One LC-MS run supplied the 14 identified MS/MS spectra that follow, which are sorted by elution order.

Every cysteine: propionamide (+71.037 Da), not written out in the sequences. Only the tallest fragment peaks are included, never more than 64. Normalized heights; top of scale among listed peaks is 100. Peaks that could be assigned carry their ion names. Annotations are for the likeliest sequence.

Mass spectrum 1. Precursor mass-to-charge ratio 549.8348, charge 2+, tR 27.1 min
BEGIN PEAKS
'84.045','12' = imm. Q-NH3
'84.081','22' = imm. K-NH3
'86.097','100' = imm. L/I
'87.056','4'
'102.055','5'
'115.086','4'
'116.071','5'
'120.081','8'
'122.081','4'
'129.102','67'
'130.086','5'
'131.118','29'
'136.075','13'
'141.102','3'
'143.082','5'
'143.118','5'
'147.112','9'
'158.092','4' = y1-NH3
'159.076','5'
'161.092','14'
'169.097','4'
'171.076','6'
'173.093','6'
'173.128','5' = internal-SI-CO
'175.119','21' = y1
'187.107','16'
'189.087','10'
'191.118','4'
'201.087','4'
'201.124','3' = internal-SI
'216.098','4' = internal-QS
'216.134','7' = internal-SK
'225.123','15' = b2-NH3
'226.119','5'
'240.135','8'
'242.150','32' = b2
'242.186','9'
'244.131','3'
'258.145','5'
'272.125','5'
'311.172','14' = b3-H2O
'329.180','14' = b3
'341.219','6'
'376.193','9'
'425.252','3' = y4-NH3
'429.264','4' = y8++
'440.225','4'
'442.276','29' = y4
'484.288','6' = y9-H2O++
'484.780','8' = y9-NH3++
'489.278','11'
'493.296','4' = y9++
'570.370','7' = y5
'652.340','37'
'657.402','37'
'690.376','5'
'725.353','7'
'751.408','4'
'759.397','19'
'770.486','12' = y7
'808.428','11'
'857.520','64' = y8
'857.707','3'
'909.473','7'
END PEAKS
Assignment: IQSISKPGLR (confidence 0.99)
Chemical formula: C48H87N15O14 | Intensity explained: 48% | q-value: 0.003

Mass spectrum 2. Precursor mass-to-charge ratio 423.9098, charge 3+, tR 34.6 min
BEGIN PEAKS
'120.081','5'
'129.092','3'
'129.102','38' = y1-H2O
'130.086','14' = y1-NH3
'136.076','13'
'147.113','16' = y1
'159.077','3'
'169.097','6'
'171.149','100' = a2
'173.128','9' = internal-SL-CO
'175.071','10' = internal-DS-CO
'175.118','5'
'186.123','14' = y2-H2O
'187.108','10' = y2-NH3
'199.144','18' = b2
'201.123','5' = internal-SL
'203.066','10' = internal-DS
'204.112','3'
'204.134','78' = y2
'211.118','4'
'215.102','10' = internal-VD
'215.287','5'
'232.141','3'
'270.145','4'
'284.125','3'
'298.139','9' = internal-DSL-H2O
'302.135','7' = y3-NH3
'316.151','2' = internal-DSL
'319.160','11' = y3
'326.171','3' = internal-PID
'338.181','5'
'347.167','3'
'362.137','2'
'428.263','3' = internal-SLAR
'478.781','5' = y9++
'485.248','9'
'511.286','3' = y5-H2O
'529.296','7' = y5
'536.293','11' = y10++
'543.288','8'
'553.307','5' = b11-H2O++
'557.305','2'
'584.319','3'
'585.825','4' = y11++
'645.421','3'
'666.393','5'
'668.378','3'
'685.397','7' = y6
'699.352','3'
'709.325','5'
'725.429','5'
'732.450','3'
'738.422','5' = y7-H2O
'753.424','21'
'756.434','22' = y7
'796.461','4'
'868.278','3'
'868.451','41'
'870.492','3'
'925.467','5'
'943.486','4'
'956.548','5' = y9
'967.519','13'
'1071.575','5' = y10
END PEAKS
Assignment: VVDSLARPIDGK (confidence 0.99)
Chemical formula: C55H96N16O18 | Intensity explained: 68% | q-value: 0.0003 | Source protein: ATP synthase subunit alpha, chloroplastic (atpA, A0A891ZMQ0)

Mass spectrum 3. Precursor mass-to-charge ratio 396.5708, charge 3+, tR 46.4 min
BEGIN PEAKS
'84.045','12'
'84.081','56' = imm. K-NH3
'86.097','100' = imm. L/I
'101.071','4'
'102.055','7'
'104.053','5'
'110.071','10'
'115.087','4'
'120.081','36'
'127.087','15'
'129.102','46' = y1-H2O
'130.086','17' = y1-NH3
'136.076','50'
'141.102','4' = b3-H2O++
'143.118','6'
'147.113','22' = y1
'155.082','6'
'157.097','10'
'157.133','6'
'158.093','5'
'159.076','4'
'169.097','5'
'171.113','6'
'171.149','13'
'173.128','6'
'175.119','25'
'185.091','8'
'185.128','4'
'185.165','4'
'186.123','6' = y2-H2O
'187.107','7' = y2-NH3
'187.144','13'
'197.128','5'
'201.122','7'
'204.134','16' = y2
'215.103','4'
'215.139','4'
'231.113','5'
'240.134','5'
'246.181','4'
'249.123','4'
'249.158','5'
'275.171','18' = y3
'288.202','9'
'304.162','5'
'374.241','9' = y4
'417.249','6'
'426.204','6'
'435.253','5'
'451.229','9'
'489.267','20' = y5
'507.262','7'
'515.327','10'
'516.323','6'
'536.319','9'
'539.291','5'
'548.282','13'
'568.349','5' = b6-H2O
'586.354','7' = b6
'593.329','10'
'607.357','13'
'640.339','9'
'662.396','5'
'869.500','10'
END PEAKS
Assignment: KVALSSLDVAGK (confidence 0.99)
Chemical formula: C52H94N14O17 | Intensity explained: 43% | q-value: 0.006

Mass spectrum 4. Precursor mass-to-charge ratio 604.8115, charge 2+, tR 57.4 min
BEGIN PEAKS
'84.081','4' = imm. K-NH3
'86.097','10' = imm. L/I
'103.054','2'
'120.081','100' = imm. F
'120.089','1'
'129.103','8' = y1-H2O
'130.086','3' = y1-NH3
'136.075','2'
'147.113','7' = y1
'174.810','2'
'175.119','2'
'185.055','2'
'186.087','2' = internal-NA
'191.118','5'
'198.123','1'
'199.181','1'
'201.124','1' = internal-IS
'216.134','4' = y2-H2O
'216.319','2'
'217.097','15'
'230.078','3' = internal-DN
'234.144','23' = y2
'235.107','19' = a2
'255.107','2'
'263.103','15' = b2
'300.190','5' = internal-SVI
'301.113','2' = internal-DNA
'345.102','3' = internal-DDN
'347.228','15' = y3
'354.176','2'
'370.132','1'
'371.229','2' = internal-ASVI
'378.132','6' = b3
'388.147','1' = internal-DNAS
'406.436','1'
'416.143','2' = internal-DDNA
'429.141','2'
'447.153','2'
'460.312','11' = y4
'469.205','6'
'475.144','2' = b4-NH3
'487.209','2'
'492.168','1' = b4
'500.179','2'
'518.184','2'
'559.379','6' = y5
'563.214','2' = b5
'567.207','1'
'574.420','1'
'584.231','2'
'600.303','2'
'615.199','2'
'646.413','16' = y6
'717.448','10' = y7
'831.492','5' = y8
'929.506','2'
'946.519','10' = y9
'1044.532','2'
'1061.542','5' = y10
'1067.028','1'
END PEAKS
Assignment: FDDNASVIISK (confidence 0.99)
Chemical formula: C53H85N13O19 | Intensity explained: 81% | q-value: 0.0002 | Source protein: Ribosomal protein L14 (rpl14, G9FI72)

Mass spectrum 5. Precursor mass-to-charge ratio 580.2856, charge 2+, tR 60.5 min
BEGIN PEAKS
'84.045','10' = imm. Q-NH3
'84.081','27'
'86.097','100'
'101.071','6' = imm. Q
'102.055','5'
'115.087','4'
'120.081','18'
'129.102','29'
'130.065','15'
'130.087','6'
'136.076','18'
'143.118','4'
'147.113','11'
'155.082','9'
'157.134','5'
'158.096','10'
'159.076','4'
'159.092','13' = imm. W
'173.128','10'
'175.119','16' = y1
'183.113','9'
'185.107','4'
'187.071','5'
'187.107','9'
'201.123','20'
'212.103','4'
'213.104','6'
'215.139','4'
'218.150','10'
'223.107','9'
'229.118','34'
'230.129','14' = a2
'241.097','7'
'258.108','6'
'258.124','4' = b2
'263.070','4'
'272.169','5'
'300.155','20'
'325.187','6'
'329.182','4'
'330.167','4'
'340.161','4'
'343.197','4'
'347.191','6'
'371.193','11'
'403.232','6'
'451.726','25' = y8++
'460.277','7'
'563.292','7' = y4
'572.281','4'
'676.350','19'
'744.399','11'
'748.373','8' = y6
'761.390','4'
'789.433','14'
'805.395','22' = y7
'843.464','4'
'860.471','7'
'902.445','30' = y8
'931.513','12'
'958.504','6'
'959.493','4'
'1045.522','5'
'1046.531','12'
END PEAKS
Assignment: WAPGGQWTTR (confidence 0.99)
Chemical formula: C53H74N16O14 | Intensity explained: 21% | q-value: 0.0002 | Source protein: Uncharacterized protein (PANT1444_LOCUS16647, A0A7S0F525)

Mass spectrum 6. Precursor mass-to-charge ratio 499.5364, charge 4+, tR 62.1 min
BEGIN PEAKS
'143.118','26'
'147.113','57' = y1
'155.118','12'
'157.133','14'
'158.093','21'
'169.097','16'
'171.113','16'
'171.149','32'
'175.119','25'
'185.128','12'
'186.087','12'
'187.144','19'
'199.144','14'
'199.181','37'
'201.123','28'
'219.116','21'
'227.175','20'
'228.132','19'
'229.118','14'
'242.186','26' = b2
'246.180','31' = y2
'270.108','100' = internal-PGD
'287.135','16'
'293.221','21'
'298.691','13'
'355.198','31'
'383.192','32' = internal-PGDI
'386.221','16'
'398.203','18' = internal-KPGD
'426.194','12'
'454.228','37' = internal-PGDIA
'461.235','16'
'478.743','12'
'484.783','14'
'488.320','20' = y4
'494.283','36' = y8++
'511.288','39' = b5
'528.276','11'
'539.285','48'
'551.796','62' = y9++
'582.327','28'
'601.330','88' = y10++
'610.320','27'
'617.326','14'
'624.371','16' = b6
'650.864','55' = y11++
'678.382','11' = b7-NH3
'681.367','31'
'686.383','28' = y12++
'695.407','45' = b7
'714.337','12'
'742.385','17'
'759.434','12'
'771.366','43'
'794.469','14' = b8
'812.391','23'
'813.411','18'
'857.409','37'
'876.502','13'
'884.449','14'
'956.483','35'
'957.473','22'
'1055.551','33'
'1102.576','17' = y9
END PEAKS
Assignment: IKPGDIAVVDIDRDNKVK (confidence 0.99)
Chemical formula: C87H151N25O28 | Intensity explained: 44% | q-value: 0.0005 | Source protein: Clp protease ATP binding subunit (clpC, A0A891ZQP2)

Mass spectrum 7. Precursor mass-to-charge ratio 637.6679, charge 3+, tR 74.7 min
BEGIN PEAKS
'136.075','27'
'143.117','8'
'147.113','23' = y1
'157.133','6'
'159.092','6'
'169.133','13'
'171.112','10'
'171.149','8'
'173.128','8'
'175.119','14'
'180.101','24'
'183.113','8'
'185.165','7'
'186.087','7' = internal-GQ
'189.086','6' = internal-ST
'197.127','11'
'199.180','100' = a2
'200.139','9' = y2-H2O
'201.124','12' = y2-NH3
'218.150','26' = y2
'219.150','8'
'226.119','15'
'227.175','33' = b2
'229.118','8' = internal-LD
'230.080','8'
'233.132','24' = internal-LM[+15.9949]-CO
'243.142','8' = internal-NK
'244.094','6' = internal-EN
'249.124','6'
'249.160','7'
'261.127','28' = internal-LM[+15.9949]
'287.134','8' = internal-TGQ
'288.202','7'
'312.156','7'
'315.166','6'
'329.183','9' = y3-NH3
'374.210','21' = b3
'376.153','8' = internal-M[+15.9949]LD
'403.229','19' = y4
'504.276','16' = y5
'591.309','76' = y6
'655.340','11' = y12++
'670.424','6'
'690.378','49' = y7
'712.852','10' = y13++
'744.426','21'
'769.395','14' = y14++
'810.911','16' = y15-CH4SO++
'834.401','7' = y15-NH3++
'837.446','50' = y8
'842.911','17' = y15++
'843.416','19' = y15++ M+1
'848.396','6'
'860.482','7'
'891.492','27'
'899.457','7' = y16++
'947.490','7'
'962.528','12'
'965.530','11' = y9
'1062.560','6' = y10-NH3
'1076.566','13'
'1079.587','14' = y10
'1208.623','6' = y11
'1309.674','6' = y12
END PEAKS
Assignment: LLM[+15.9949]LDTENKFVSTGQAK (confidence 0.99)
Chemical formula: C83H139N21O28S | Intensity explained: 69% | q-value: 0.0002 | Source protein: Mg-protoporphyrin IX chelatase (PANT1444_LOCUS14427, A0A7S0EX97)

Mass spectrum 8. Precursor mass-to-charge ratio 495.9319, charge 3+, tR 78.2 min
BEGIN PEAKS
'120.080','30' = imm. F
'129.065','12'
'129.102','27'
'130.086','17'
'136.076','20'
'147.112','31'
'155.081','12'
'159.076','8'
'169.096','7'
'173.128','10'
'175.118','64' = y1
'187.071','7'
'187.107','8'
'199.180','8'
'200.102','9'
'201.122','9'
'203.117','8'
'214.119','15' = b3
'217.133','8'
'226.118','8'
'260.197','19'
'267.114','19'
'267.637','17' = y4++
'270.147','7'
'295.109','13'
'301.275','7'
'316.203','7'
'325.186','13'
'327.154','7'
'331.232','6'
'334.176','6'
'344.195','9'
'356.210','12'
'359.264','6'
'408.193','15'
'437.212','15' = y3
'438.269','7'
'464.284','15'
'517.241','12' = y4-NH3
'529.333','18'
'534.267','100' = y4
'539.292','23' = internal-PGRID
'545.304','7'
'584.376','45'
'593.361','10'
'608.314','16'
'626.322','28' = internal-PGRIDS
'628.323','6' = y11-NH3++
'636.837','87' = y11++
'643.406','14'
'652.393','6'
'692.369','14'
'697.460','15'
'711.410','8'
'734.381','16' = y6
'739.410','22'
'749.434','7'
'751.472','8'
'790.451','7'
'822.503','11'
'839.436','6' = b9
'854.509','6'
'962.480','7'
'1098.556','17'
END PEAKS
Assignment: GGVPGRIDSLPFDR (confidence 0.99)
Chemical formula: C65H104N20O20 | Intensity explained: 41% | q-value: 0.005 | Source protein: Uncharacterized protein (PANT1444_LOCUS8826, A0A7S0HJ62)

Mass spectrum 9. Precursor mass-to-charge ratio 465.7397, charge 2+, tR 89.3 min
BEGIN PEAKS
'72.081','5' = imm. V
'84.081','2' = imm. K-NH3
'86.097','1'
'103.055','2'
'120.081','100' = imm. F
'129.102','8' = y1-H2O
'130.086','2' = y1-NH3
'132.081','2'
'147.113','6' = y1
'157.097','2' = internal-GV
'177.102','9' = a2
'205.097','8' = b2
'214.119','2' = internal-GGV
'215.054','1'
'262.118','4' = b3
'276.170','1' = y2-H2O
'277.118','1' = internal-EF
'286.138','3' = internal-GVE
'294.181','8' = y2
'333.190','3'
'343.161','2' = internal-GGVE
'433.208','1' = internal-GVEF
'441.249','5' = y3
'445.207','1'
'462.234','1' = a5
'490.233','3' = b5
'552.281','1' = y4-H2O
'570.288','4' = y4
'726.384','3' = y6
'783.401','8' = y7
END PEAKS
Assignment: FGGVEFFK (confidence 0.99)
Chemical formula: C47H63N9O11 | Intensity explained: 95% | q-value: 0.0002 | Source protein: Mitochondrial phosphate carrier protein (PCOR1465_LOCUS1537, A0A7S1N086)

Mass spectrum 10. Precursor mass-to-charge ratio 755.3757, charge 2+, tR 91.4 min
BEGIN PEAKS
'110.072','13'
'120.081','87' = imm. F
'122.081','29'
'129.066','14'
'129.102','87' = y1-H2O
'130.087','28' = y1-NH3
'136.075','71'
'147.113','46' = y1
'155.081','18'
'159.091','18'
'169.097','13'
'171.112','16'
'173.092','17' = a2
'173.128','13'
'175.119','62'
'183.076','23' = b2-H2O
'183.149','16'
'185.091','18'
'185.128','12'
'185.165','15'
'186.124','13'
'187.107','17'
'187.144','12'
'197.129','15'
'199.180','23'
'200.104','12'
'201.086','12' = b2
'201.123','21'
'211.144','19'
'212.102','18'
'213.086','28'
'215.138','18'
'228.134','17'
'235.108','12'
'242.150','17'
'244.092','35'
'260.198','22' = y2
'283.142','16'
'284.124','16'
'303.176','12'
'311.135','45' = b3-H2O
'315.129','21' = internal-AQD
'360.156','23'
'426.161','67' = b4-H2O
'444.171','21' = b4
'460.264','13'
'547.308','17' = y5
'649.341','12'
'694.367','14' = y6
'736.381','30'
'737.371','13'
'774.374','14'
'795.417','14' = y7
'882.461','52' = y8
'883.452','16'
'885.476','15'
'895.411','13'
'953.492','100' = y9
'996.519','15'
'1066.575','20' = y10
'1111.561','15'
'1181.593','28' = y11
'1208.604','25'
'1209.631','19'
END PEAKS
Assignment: EAQDIASTFSAEIK (confidence 0.99)
Chemical formula: C65H104N16O25 | Intensity explained: 45% | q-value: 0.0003 | Source protein: Methenyltetrahydrofolate cyclohydrolase (PANT1444_LOCUS16719, A0A7S0F588)

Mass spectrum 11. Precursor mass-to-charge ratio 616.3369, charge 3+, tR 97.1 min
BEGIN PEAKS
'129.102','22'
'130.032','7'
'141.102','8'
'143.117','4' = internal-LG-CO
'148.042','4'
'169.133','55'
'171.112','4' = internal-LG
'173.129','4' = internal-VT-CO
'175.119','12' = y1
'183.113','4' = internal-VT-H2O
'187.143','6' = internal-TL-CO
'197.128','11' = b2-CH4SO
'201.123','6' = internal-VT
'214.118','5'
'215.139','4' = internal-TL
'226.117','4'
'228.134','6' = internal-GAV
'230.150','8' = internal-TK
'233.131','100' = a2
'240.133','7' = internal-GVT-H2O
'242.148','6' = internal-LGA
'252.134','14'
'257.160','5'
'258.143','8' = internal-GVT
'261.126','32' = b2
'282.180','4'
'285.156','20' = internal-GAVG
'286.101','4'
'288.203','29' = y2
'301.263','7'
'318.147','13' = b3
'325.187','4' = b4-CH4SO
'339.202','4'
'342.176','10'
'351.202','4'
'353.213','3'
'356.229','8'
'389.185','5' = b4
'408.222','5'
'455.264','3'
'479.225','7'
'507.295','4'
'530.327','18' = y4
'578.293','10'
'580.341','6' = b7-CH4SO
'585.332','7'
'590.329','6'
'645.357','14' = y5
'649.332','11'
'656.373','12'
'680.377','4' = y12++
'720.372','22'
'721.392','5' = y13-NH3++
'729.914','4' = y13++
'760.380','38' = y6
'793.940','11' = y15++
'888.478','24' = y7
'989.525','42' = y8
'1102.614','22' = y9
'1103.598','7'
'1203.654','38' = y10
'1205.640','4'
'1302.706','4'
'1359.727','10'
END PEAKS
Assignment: M[+15.9949]LGAVGVTLTKDDLELR (confidence 0.99)
Chemical formula: C79H139N21O27S | Intensity explained: 65% | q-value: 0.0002 | Source protein: Tr-type G domain-containing protein (PANT1444_LOCUS1157, A0A7S0E0A0)

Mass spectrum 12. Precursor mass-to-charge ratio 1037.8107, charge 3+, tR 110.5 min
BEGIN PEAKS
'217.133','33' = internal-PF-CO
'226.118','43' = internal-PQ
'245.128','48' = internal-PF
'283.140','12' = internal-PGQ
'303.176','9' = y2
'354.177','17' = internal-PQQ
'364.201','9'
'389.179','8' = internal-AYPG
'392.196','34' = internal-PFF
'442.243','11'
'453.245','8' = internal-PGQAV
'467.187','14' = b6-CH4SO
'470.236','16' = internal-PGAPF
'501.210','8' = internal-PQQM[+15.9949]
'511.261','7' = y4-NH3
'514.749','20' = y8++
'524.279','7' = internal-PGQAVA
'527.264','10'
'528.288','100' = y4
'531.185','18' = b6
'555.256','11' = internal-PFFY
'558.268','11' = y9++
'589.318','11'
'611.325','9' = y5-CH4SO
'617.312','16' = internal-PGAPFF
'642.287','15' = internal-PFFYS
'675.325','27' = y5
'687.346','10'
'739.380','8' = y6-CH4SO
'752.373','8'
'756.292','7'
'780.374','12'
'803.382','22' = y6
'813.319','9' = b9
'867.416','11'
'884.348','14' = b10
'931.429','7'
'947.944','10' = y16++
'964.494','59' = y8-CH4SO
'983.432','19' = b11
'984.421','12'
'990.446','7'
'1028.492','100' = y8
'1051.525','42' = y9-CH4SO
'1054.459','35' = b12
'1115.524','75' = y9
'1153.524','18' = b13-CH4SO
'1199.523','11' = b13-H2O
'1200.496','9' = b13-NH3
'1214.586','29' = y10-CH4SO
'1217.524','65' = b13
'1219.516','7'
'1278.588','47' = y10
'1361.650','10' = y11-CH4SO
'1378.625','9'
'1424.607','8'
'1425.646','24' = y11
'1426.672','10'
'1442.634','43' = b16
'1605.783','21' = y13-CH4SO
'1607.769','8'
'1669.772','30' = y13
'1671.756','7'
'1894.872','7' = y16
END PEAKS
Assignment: GPDGGM[+15.9949]PGQAVAYPGAPFFYSPQQM[+15.9949]PQQR (confidence 0.99)
Chemical formula: C138H199N37O42S2 | Intensity explained: 88% | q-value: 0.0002 | Source protein: Polyadenylate-binding protein (PANT1444_LOCUS11531, A0A7S0ETD6)

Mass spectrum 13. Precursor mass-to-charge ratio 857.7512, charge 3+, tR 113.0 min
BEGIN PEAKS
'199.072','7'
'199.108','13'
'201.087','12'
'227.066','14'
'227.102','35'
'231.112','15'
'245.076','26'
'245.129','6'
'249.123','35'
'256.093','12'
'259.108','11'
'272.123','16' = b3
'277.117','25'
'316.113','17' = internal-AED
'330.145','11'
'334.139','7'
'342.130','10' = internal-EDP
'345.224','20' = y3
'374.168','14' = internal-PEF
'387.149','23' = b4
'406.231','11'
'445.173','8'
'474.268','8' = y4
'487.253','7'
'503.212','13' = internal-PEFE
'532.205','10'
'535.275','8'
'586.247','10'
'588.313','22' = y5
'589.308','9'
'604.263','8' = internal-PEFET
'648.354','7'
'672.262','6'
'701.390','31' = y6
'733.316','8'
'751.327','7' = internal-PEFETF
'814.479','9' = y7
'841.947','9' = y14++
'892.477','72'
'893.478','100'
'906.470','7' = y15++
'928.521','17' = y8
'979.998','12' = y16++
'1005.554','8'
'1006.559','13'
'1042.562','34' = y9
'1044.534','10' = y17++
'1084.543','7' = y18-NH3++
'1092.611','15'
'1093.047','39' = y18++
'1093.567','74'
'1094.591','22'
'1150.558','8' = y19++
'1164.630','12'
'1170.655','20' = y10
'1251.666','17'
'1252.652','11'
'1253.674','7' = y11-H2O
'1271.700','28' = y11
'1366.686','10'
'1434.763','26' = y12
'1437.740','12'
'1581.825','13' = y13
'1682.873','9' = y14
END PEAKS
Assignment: AAEDPEFETFYTKNNLLNEGIR (confidence 0.99)
Chemical formula: C114H171N29O39 | Intensity explained: 39% | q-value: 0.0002

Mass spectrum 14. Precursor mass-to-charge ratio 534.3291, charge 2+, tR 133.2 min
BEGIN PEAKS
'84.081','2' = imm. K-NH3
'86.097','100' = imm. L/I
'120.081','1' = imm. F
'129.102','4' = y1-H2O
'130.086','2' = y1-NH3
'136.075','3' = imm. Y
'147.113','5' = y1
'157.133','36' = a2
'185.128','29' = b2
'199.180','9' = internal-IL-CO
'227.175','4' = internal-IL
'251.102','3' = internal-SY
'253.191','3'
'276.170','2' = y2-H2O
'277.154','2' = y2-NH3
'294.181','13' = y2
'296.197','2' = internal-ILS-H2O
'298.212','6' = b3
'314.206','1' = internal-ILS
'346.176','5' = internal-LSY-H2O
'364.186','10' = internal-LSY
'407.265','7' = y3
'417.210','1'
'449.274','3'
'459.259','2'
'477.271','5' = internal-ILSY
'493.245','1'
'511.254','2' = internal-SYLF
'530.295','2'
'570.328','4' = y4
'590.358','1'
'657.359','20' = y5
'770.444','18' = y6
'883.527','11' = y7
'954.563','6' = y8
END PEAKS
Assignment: LAILSYLFK (confidence 0.99)
Chemical formula: C54H86N10O12 | Intensity explained: 96% | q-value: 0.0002 | Source protein: Plectin/eS10 N-terminal domain-containing protein (PANT1444_LOCUS13792, A0A7S0HMZ6)

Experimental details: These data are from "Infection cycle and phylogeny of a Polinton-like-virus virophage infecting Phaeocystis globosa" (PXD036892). Viral lysates: SDS lysis, SDS-PAGE and in-gel trypsin digestion, 60 min gradient. Cells: SDS lysis, bead beating and sonication, S-Trap in-solution trypsin digestion, 120 min gradient. Nano-LC-MS/MS on Q Exactive Plus or HF, positive mode, data-dependent HCD. Experimental condition: method: Q Exactive HF. Proteins were proteolysed with trypsin. MS2 fragmentation method: HCD.